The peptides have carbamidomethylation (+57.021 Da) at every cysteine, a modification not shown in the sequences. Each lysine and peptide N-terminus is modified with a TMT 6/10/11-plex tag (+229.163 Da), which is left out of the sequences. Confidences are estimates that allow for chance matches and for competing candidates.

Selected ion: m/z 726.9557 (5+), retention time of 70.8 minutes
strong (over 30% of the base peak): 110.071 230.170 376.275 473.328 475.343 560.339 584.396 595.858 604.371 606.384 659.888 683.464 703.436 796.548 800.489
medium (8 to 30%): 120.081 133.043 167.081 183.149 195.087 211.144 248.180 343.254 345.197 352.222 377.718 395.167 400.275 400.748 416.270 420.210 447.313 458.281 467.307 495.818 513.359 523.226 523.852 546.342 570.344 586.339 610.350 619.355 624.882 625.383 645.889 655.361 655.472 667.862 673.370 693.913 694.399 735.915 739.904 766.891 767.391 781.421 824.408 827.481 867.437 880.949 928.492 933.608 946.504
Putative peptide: LGLAVIHGEAQCTELDM[Oxidation]DDGRHS[Phospho]PPMVK, probability 0.95
Modifications: oxidation on M17 and phosphorylation on S23
Elemental formula: C145[13C]8H251N40[15N]2O51PS3
Monoisotopic mass: 3629.7447 Da
Precursor error: -0.7 ppm
Matched intensity: 67%
Backbone bonds with an ion: 17 of 27
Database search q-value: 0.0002
Precursor neutral mass: 3629.742 Da
Residues whose order the peaks leave open: T13-S23
Marked peaks: {"110.071": "immonium H", "133.043": "immonium C(cam)", "195.087": "HG internal", "230.170": "cleaved tag", "343.254": "b1+", "352.222": "y4++", "376.275": "y1+", "395.167": "HGEA internal", "400.275": "b2+", "400.748": "y5++", "467.307": "b7++", "475.343": "y2+", "495.818": "b8++", "513.359": "b3+", "560.339": "b9++", "584.396": "b4+", "595.858": "b10++", "606.384": "y3+", "610.350": "y9-H3PO4++", "655.472": "a5+", "659.888": "b11++", "667.862": "y10-H3PO4++", "683.464": "b5+", "703.436": "y4+", "739.904": "b12++", "781.421": "b13-H2O++", "796.548": "b6+", "800.489": "y5+", "933.608": "b7+"}

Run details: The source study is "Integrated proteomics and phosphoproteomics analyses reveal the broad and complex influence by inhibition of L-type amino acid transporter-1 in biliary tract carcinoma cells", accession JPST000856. The sample material stems from Homo sapiens. Cells treated with JPH203 for 1 day; proteins digested, TMT-labelled, phosphopeptides enriched by immobilized metal affinity chromatography (IMAC) or whole proteome analysed; fractionated; LC-MS/MS on Q Exactive with MS2-based TMT quantitation. Sample details: strain: KKU-213; material: biliary tract cancer cells; extract: IMAC phosphopeptide enrichment. Enzymatic digestion was performed using trypsin. Measured on Q Exactive.